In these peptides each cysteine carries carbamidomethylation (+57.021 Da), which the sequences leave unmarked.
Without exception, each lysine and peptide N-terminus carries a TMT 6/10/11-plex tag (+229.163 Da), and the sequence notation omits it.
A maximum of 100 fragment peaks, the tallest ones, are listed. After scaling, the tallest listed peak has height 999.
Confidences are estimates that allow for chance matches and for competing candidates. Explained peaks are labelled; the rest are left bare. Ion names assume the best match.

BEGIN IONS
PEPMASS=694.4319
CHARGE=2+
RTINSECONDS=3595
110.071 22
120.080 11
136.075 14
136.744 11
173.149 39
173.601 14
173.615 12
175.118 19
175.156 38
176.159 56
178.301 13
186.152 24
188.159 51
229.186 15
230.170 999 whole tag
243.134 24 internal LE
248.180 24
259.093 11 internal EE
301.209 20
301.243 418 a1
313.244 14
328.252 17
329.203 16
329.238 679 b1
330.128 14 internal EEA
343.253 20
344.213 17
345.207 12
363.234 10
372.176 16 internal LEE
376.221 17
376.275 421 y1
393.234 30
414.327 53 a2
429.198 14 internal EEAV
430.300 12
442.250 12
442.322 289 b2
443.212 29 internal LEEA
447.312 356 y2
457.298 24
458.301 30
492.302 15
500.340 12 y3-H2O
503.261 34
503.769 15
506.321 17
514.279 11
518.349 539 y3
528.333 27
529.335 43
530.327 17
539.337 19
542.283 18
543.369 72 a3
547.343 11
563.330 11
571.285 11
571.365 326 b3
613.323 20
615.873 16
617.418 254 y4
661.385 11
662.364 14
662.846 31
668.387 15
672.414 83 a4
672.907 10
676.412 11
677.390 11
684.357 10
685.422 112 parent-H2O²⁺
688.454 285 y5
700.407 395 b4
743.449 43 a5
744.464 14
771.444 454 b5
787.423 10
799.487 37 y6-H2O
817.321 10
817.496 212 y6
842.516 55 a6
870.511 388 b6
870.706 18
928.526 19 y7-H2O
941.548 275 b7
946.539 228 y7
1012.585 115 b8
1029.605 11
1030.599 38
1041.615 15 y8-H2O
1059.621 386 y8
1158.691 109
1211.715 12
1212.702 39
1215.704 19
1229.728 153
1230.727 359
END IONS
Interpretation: VLEEAVAAK
Posterior probability: 0.99
Formula: C57[13C]8H112N12[15N]2O18
Theoretical neutral mass: 1386.8488 Da
Explained intensity: 81%
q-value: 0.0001
Protein: Translation initiation factor eIF2B subunit alpha (Eif2b1, Q99LC8)
Protein positions: 137-145
Protein's organism: Mus musculus
Order not shown by the fragments: none

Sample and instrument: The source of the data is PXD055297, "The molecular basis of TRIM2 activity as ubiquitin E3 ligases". Species listed for the study: Homo sapiens and Mus musculus. Sample conditions: method: TMT isobaric labelling, high pH reversed-phase fractionation, nanoLC-MS/MS DDA; fraction: fraction 11. Protease for the digest: trypsin. Method used for fragmentation: HCD.